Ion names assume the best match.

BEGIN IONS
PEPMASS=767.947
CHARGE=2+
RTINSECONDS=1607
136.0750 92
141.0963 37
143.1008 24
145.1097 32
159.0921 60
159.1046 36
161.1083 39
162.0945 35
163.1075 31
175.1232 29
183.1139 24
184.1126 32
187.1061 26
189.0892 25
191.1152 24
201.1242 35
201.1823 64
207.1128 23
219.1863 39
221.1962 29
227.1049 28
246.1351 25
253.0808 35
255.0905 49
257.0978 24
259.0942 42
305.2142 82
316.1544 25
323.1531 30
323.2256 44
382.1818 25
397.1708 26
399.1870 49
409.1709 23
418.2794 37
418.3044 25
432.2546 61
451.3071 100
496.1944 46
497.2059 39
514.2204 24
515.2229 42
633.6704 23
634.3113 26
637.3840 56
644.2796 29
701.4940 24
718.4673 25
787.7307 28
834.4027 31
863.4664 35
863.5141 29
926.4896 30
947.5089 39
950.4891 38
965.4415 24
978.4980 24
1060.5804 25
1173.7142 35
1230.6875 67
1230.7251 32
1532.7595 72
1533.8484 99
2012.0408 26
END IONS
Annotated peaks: 432.25: y4, 634.31: y6 +SD, 947.51: y9 +LVT, 1060.58: y10 +I, 316.15: y3-NH3
Candidate: (+304.21)-GLILVTSDVSAR
Conf.: probable, 90%
Other candidates: none
PTMs: an iTRAQ 8-plex tag on the N-terminus; Calculated monoisotopic mass: 1533.9033 Da; Backbone bonds with an ion: 4 of 11; Order taken from the database: G1-L2, L4-T6, S7-D8, V9-R12

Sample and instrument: The sample is from Arachis hypogaea. The sample: run type: fraction series; material: shell; extract: high-pH reversed-phase peptide fraction; itraq channels: mixed treatment conditions. The sample was digested using trypsin. The instrument was TripleTOF 5600.